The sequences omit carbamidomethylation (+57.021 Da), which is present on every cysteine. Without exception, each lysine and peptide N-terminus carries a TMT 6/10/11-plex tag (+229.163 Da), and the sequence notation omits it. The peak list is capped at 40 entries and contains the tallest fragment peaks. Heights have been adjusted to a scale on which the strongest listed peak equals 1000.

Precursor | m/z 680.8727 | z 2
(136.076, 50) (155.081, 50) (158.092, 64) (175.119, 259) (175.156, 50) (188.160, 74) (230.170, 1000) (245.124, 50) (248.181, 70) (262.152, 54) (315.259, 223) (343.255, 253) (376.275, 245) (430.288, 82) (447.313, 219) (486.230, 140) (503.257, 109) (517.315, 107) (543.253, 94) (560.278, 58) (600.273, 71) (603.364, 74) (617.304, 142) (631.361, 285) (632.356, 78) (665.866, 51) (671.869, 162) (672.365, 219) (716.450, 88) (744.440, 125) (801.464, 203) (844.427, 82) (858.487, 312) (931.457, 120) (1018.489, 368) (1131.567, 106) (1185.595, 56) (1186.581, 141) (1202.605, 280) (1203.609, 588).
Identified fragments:
m/z 175.119: y1 +R
m/z 262.152: y2 +S
m/z 503.257: y5 +PGS
m/z 560.278: y6 +G
m/z 617.304: y7 +G
m/z 844.427: y9 +NL
m/z 931.457: y10 +S
m/z 1018.489: y11 +S
m/z 343.255: b1 +L
m/z 430.288: b2 +S
m/z 517.315: b3 +S
m/z 631.361: b4 +N
m/z 744.440: b5 +L
m/z 801.464: b6 +G
m/z 858.487: b7 +G
m/z 158.092: y1-NH3
m/z 245.124: y2-NH3
m/z 486.230: y5-NH3
m/z 543.253: y6-NH3
m/z 600.273: y7-NH3
m/z 315.259: a1
m/z 603.364: a4
m/z 716.450: a5
m/z 671.869: p-H2O++
m/z 672.365: p-NH3++
m/z 155.081: internal GP
m/z 230.170: cleaved tag
ID: LSSNLGGPGSSR
Confidence: almost certain
Elemental formula: C53[13C]4H98N17[15N]O20; Calculated monoisotopic mass: 1359.7309 Da; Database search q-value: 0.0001; Observed mass: 1359.731 Da; Order not shown by the fragments: P8-S10

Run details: The study covers Homo sapiens and Mus musculus. Sample details: method: TMT isobaric labelling, high pH reversed-phase fractionation, nanoLC-MS/MS DDA; fraction: fraction 11. Protease: trypsin. Precursors were fragmented using HCD.